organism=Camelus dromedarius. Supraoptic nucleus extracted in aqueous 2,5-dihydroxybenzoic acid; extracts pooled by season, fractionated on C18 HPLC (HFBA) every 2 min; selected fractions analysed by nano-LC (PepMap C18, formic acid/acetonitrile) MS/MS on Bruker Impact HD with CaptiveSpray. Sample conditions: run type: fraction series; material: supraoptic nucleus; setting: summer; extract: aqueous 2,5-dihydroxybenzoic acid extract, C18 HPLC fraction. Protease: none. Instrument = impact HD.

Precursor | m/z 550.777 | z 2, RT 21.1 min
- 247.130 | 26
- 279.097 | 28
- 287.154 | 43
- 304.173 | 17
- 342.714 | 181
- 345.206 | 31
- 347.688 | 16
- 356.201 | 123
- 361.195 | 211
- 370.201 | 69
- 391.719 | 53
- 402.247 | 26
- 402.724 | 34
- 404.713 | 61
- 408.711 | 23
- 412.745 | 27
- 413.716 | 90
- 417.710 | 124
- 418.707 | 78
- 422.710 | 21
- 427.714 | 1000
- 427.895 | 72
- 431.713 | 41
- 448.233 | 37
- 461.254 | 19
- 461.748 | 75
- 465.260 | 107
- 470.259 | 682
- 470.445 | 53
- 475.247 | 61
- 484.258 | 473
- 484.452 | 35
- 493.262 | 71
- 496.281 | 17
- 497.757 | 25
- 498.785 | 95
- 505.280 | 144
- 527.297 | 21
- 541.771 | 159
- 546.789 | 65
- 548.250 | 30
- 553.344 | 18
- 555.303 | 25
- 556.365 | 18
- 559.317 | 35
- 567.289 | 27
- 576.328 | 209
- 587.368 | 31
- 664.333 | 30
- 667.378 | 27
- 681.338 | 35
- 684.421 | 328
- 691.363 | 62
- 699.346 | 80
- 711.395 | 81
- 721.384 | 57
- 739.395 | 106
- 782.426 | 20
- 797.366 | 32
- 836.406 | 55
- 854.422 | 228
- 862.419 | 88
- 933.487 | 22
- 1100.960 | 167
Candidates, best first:
  FRSGKYDLD (confidence 99%)
Modifications: none; Monoisotopic mass: 1099.5298 Da; Intensity explained: 47%; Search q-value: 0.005; Organism: Camelus dromedarius; Neutral mass: 1099.539 Da; Order taken from the database: F1-R2, S3-G4
Matched peaks: 247.130 -> y2, 279.097 -> YD internal, 287.154 -> b2-NH3, 361.195 -> b6-H2O^2, 370.201 -> b6^2, 418.707 -> b7-H2O^2, 427.714 -> b7^2, 448.233 -> b4, 475.247 -> b8-H2O^2, 484.258 -> b8^2, 541.771 -> precursor-H2O^2, 576.328 -> b5, 711.395 -> a6, 721.384 -> b6-H2O, 739.395 -> b6, 797.366 -> y7, 836.406 -> b7-H2O, 854.422 -> b7